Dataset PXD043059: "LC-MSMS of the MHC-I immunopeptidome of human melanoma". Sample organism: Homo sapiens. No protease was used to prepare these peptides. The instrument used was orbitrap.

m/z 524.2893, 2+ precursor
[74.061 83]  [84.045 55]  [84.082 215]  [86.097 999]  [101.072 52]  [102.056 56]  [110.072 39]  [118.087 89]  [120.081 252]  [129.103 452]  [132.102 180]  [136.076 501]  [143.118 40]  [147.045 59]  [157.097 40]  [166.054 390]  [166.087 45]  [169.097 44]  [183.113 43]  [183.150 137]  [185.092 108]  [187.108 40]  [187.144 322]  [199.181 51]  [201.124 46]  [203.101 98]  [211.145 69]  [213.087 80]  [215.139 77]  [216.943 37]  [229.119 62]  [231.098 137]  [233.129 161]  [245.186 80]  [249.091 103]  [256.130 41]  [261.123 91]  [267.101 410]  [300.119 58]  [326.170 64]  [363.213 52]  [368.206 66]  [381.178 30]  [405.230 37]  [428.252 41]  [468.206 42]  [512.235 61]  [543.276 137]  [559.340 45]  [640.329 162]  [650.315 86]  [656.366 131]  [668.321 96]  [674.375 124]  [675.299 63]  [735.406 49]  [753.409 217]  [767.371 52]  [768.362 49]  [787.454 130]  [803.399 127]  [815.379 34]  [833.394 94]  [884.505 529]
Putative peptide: YPLDGEKIL
ID confidence: 0.99
PTMs: none | Precursor error: -0.7 ppm | Backbone bonds with an ion: 7 of 8 | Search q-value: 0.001 | From protein: Actin-related protein 10 (ACTR10, Q9NZ32) | Organism: Homo sapiens | Measured neutral mass: 1046.564 Da
Peak labels:
86.10: Imm-L/I
884.51: y8
136.08: Imm-Y
84.08: Imm-K-NH3
132.10: y1
640.33: internal PLDGEK
233.13: a2
656.37: y6-H2O
787.45: y7
803.40: b7
674.38: y6
261.12: b2
245.19: y2
326.17: internal PLD
675.30: b6
512.24: internal PLDGE
102.06: Imm-E
84.05: Imm-E-H2O
559.34: y5
428.25: internal GEKI